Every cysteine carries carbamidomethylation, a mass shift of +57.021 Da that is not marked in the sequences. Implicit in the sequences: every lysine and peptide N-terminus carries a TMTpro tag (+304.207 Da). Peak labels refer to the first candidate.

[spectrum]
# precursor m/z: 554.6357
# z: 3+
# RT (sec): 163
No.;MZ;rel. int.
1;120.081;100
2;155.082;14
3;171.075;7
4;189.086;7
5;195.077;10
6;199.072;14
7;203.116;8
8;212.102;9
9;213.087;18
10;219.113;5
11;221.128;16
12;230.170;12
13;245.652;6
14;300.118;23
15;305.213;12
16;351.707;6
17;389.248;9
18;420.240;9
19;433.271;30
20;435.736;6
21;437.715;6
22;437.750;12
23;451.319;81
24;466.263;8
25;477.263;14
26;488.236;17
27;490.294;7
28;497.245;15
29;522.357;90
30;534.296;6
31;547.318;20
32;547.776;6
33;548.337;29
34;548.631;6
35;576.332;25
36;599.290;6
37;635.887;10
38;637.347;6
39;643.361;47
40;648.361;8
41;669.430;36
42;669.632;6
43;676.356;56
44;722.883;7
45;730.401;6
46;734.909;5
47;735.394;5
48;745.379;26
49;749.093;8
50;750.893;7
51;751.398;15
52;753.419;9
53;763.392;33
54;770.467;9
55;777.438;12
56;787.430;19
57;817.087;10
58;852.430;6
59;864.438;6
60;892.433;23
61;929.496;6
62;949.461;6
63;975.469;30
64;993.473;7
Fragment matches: 120.081 -> F immonium; 219.113 -> int. FA; 305.213 -> intact tag; 433.271 -> b1; 451.319 -> y1; 490.294 -> b2; 522.357 -> y2; 547.318 -> b3; 548.631 -> precursor-H2O+++; 648.361 -> a4; 669.430 -> y3; 676.356 -> b4; 735.394 -> a5; 745.379 -> b5-H2O; 763.392 -> b5; 770.467 -> y4; 864.438 -> a6; 892.433 -> b6; 975.469 -> b7-H2O; 993.473 -> b7
Likeliest peptide: QGGESETFAK
Estimated probability: 0.99
Modifications: only the fixed ones
Chemical formula: C60[13C]14H118N14[15N]4O24
Theoretical neutral mass: 1660.8917 Da
Matched intensity: 54%
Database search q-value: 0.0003
Organism: Homo sapiens
Observed mass: 1660.885 Da
Order taken from the database: none

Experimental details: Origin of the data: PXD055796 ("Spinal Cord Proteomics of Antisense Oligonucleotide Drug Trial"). organism=Homo sapiens. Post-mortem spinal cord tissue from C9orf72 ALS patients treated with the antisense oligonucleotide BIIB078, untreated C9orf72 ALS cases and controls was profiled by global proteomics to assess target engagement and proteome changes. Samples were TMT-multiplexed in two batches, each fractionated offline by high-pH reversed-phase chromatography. Peptides were produced with trypsin as the protease. Peptides were fragmented with HCD and the spectra were recorded on Orbitrap Astral.